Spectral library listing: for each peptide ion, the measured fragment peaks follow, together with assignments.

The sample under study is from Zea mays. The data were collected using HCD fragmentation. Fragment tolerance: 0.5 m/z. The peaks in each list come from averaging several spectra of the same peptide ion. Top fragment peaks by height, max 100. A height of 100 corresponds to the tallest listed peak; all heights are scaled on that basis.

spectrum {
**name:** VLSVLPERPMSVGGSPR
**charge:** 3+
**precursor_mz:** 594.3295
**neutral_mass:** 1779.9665
136.10;1%
159.19;5%
175.27;2%
185.24;20% [a2]
186.22;2%
187.17;3%
201.22;2%
213.23;9% [b2]
227.24;1%
237.24;4% [y5²⁺]
254.24;1%
255.25;4% [y2-NH3]
265.20;1%
272.20;2%
282.21;11% [b3-H2O]
283.24;2%
300.25;6% [b3]
310.25;2%
353.36;2%
366.27;2%
371.38;1%
381.34;4% [b4-H2O]
383.30;2%
395.36;1%
399.36;2%
413.43;1%
424.19;2%
473.39;2% [y5]
513.96;1%
522.54;6% [y10²⁺]
572.53;1%
587.00;1%
615.45;1%
617.66;1%
626.87;5%
627.59;2%
635.63;69% [y12²⁺]
636.46;6%
637.21;2%
682.68;2%
683.64;3%
692.19;32% [y13²⁺]
693.04;4%
741.72;15% [y14²⁺]
742.63;2%
762.58;2%
769.92;2%
770.59;1%
776.20;3% [y15-H2O²⁺]
785.22;100% [y15²⁺]
786.03;17%
790.35;4% [y8]
832.78;1%
841.76;9% [y16²⁺]
842.62;2%
878.63;3%
879.61;1%
887.57;9% [y9]
888.55;3% [y9 13C]
919.58;1%
925.59;2%
998.55;1%
1252.68;3% [y12-NH3]
1253.66;2% [y12-NH3 13C]
}
Assignment confidence: firm, 99%

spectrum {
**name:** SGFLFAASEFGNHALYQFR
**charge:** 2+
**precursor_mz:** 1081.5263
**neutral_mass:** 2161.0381
129.48;55%
135.95;42%
147.18;22%
169.15;21%
175.19;46% [y1]
185.17;26%
199.25;20%
201.23;23%
211.21;21%
213.18;25%
226.23;26%
227.23;21%
228.26;20%
229.22;24%
244.23;55%
245.23;24%
247.22;26%
261.24;21%
292.13;100% [b3]
293.22;31%
312.24;26%
318.27;23%
322.17;21% [y2]
328.28;21%
353.27;28%
357.25;21%
359.23;20%
360.23;20%
363.27;22%
377.29;24% [a4]
387.29;25% [b4-H2O]
394.24;22%
405.29;36% [b4]
431.23;22%
442.44;20%
444.32;20%
450.34;27% [y3]
456.30;22%
459.25;31%
488.34;23%
508.27;27%
534.33;21% [b5-H2O]
536.38;21%
553.41;29% [y9²⁺]
603.38;20%
605.42;25% [b6-H2O]
613.47;51% [y4]
614.39;25% [y4 13C]
623.46;21% [b6]
624.34;24%
627.54;24%
694.41;21% [b7]
726.50;43% [y5]
727.56;32%
734.68;20%
741.54;22%
742.53;25%
747.67;21%
770.85;35%
797.68;52% [y6]
798.53;37%
806.55;31%
840.55;32%
879.88;21%
927.62;23%
934.73;31% [y7]
935.56;28%
954.59;21%
999.64;20%
1048.59;20% [y8]
1049.69;27%
1073.69;21%
1105.63;46% [y9]
1106.68;55%
1107.66;23%
1124.96;23%
1203.81;24%
1252.79;46% [y10]
1253.71;72%
1254.64;30%
1381.74;29% [y11]
1382.79;49%
1383.74;22%
1452.81;20%
1468.84;43% [y12]
1469.77;95%
1470.75;42%
1539.88;34% [y13]
1540.87;81%
1541.84;40%
1543.90;55%
1544.87;32%
1546.02;20%
1593.04;26%
1594.19;39%
1610.95;27% [y14]
1611.87;81%
1612.95;56%
1758.97;32%
1759.93;27%
}
Assignment confidence: firm, 99%

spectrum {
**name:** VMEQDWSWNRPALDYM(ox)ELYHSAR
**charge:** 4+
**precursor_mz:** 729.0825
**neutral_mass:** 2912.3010
129.44;30%
136.07;46% [immonium Y]
147.13;14%
155.14;100%
159.10;38% [immonium W]
175.25;23% [y1]
203.16;87% [a2]
204.11;27%
212.13;13%
223.26;13%
231.17;28% [b2]
232.13;26%
233.18;27%
235.40;16%
240.18;29%
244.14;15%
251.25;18%
257.26;14%
258.14;14%
261.13;22%
274.21;16%
322.26;21%
333.30;27% [y3]
355.21;20%
373.34;14%
379.22;59%
380.23;15%
470.36;41% [y4]
493.32;15%
513.27;15%
593.54;25% [y9²⁺]
618.51;20%
633.44;62% [y5]
634.40;18% [y5 13C]
658.70;14%
681.45;15%
707.79;38% [y11²⁺]
709.23;23%
710.06;13%
720.37;16%
721.18;14%
723.52;13%
746.52;33% [y6]
747.50;15% [y6 13C]
771.43;17% [b6-H2O or y18³⁺]
783.60;13%
788.59;19%
791.66;13% [y13²⁺]
797.65;14%
804.63;14%
809.67;18%
818.44;46%
819.47;26%
825.43;21%
829.56;15%
830.66;20%
831.57;14%
844.42;20%
845.43;14%
846.54;34%
847.36;14%
848.66;13%
852.39;17%
853.47;14%
860.58;14%
869.66;16% [y14²⁺]
875.58;37% [y7]
876.60;17% [y7 13C]
889.60;22%
894.75;22%
895.69;18%
917.71;14%
926.73;31% [y15²⁺]
927.65;20%
940.54;18%
958.56;17%
960.54;13%
962.71;15%
965.50;42%
966.54;29%
987.78;28%
1019.76;33% [y16²⁺]
1020.64;14%
1022.65;18% [y8]
1031.27;69%
1032.05;15%
1063.22;66% [y17²⁺]
1064.25;19%
1078.61;16%
1121.61;18%
1124.29;36%
1125.38;14%
1126.61;13%
1156.32;29% [y18²⁺]
1157.32;13%
1182.00;35%
1213.83;28% [y19²⁺ or b19-H2O²⁺]
1214.78;15%
1225.67;15%
1226.68;13%
}
Assignment confidence: firm, 99%